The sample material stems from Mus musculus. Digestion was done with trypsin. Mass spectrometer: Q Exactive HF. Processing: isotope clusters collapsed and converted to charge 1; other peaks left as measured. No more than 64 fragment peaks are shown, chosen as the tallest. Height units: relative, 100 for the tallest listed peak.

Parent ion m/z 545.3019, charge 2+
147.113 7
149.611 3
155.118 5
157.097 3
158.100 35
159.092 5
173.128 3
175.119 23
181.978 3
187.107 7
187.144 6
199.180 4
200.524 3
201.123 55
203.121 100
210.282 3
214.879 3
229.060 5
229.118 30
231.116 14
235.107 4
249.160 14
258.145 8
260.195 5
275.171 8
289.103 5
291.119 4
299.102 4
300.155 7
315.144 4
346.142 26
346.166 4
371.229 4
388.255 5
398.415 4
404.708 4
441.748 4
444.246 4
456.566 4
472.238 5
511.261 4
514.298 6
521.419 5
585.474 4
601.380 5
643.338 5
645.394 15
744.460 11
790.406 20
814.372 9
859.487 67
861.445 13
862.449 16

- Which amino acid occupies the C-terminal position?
  That is lysine (K).

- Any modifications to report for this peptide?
  None to report.

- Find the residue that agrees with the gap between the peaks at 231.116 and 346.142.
  The gap amounts to 115.026; the matching residue is aspartate (D) at residue mass 115.027.

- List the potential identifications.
  MVDVGSLLQK
ID confidence: 0.99

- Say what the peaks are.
  203.121 = a2 | 859.487 = y8 | 201.123 = int SL | 346.142 = b3 | 645.394 = y6 | 231.116 = b2 | 744.460 = y7 | 258.145 = y2-NH3 | 275.171 = y2 | 147.113 = y1 | 388.255 = y3 | 371.229 = y3-NH3 | 173.128 = int SL-CO | 157.097 = int VG

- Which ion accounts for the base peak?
  The signal at m/z 203.121 is annotated a2: the first 2 residues (MV), charge 1+, minus CO.

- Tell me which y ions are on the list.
  y1, y2, y3, y6, y7 and y8.